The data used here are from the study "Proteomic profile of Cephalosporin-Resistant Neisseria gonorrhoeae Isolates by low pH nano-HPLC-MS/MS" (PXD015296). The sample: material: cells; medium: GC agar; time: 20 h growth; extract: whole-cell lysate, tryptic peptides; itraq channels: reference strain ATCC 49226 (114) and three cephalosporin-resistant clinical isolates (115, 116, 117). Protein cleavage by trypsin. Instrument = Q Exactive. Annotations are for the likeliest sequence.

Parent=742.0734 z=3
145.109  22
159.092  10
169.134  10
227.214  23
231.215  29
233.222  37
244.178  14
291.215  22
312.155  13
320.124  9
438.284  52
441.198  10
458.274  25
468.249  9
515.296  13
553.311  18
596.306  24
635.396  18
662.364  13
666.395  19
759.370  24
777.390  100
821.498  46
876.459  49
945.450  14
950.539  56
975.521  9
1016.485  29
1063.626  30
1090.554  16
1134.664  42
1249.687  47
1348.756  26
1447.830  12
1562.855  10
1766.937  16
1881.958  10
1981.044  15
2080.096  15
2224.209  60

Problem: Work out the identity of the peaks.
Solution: whole tag (145.109) | b1 (244.178) | int DGF (320.124) | b3 (458.274) | b4 (515.296) | y4 (635.396) | b5 (662.364) | b6 (777.390) | y6 (821.498) | b7 (876.459) | y7 (950.539) | b8 (975.521) | y8 (1063.626) | b9 (1090.554) | y9 (1134.664) | y10 (1249.687) | y11 (1348.756) | y12 (1447.830) | y13 (1562.855) | y15 (1766.937) | y16 (1881.958) | y17 (1981.044) | parent (2224.209)

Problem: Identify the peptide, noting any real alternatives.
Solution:
- [iTRAQ4plex]-VVDGFDVVDAIESVSTK[iTRAQ4plex]R [0.99]
Probably co-isolated: [iTRAQ4plex]-WHQYWAPVDEVIDFK[iTRAQ4plex] (3+), giving y1 (291.215) | y2 (438.284) | b2 (468.249) | y3 (553.311) | b3 (596.306) | y4 (666.395) | b4 (759.370) | b5 (945.450) | b6 (1016.485)